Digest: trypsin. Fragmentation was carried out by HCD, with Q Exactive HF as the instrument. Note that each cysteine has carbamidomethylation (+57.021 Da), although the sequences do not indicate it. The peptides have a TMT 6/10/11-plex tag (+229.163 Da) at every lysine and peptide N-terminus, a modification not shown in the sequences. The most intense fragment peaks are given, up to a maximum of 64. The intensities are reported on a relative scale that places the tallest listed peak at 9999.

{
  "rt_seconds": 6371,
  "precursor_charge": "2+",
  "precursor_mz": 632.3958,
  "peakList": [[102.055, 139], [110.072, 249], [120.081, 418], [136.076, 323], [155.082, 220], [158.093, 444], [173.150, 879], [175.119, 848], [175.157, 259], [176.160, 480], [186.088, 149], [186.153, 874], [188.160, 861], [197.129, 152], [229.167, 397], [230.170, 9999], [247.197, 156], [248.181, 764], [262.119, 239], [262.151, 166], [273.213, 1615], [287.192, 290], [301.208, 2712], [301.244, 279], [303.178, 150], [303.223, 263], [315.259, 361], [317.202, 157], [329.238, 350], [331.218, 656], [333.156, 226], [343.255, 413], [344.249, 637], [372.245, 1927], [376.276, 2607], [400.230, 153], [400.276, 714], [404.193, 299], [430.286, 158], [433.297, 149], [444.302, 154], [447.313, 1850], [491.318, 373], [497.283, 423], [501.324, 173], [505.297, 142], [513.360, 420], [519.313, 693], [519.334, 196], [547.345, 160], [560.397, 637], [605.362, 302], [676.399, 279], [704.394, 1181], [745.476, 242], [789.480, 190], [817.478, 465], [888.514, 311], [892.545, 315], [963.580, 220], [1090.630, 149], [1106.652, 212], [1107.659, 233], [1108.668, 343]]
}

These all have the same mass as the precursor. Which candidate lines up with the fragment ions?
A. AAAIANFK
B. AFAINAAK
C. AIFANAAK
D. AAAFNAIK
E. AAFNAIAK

E = AAFNAIAK. Count of matched b and y ions: 6 for A, 8 for B, 6 for C, 8 for D and 12 for E.

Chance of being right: 0.99
Annotated peaks: {"y1": 376.276, "y2": 447.313, "y3": 560.397, "y5": 745.476, "y6": 892.545, "y7": 963.580, "b1": 301.208, "b2": 372.245, "b3": 519.313, "b5": 704.394, "b6": 817.478, "b7": 888.514, "y2-NH3": 430.286, "a1": 273.213, "a2": 344.249, "a3": 491.318, "a5": 676.399, "a6": 789.480, "int(AFN)": 333.156, "int(AFNA)": 404.193, "immonium F": 120.081, "whole tag": 230.170}